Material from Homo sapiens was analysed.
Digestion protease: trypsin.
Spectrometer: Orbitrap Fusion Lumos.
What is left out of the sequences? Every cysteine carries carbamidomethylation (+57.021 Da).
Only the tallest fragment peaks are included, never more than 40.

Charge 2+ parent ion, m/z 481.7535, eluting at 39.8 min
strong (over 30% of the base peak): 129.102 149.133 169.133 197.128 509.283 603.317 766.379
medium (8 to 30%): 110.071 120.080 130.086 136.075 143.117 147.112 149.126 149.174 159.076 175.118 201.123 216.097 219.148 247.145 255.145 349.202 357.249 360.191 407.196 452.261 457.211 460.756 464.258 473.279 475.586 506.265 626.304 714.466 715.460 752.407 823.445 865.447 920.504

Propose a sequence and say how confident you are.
{"PVYPVMEK": "99%"}

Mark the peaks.
147.112,y1
407.196,y3
506.265,y4
603.317,y5
766.379,y6
865.447,y7
197.128,b2
360.191,b3
129.102,y1-H2O
130.086,y1-NH3
169.133,a2
457.211,PVME internal
136.075,imm Y

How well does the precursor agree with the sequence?
That is an error of -1.9 ppm, since the calculated m/z is 481.7544.

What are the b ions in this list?
b2 and b3.